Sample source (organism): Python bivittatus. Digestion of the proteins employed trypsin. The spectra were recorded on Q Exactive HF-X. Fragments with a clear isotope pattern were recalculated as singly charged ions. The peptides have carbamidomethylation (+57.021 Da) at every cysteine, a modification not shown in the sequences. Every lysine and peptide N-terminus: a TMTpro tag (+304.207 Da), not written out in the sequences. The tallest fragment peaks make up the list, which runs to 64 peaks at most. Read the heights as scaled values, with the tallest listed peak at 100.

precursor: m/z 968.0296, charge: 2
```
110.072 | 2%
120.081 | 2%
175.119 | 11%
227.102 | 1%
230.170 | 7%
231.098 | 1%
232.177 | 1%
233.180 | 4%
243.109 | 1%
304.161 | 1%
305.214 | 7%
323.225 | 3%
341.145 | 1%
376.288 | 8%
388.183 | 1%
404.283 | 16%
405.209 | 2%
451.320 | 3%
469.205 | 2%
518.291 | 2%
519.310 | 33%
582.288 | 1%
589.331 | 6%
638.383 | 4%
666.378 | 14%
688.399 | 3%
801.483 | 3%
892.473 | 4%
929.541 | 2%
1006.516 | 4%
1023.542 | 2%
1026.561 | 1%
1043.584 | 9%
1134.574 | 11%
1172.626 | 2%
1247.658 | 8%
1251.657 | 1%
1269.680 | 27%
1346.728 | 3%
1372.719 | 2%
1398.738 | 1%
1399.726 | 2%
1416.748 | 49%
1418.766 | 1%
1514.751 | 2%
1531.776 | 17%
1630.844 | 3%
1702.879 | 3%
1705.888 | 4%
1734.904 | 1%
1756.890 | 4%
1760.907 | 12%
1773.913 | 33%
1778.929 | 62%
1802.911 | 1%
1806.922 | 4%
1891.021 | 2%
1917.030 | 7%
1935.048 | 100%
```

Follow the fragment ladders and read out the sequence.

For the precursor at m/z 968.0296 in charge state 2+, the neutral mass is 1934.045 Da.

The y-ion series, read from the C-terminus, with a start of 19.018 (water plus a proton):
y1 175.119: +156.101 = R
y2 304.161: +129.042 = E
y3 405.209: +101.048 = T
y4 518.291: +113.082 = L/I
y5 589.331: +71.040 = A
y6 688.399: +99.068 = V
y7 801.483: +113.084 = L/I
y8 929.541: +128.058 = Q
y9 1043.584: +114.043 = N
y10 1172.626: +129.042 = E
y11 1269.680: +97.054 = P
y12 1416.748: +147.068 = F
y13 1531.776: +115.028 = D
Last y ion to whole peptide (MH+): 403.28 = V with the terminal +304.21

b ladder, starting at 1.007 for a proton, read from the N-terminus:
b1 404.283: +403.276 = V with the terminal +304.21
b2 519.310: +115.027 = D
b3 666.378: +147.068 = F
b5 892.473: +226.095 = possibly E + P (order not shown)
b6 1006.516: +114.043 = N
b7 1134.574: +128.058 = Q
b8 1247.658: +113.084 = L/I
b9 1346.728: +99.070 = V

So the match is VDFPENQLVALTER, and its mass works out to 1934.043 Da. The masses do not tell L from I, so that choice is not read from the ladders.

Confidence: almost certain, 99%
What each peak is: immonium F 120.081; y1 175.119; int. PE 227.102; int. TE 231.098; int. NQ 243.109; y2 304.161; whole tag 305.214; int. PEN 341.145; a1 376.288; y3-17 388.183; b1 404.283; y3 405.209; int. PENQ 469.205; y4 518.291; b2 519.310; int. PENQL 582.288; y5 589.331; a3 638.383; b3 666.378; y6 688.399; y7 801.483; b5 892.473; y8 929.541; b6 1006.516; y9-17 1026.561; y9 1043.584; b7 1134.574; y10 1172.626; b8 1247.658; y11 1269.680; b9 1346.728; y12-18 1398.738; y12-17 1399.726; y12 1416.748; y13-17 1514.751; y13 1531.776; precursor 1935.048